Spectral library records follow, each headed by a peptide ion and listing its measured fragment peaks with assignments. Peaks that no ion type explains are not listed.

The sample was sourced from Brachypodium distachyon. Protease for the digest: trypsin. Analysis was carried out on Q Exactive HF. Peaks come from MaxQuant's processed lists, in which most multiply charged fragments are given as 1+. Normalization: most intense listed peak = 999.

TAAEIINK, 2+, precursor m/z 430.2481
129.102 | 999 y1-H2O
130.086 | 228 y1-NH3
145.097 | 719 a2
147.113 | 339 y1
173.092 | 384 b2
226.118 | 67 b3-H2O
244.130 | 96 b3
244.164 | 46 y4(2+)
261.155 | 222 y2
314.171 | 137 internal-AEI
357.214 | 48 y3-NH3
374.239 | 127 y3
487.323 | 56 y4
687.403 | 270 y6
Assignment confidence: 99%

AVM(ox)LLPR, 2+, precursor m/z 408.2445
143.118 | 999 a2
171.113 | 317 b2
175.119 | 293 y1
247.111 | 72 internal-VM(ox)
255.145 | 165 y2-NH3
272.171 | 277 y2
318.150 | 87 b3
385.255 | 217 y3
498.340 | 499 y4
581.379 | 452 y5-CH4SO
645.370 | 292 y5
Assignment confidence: 99%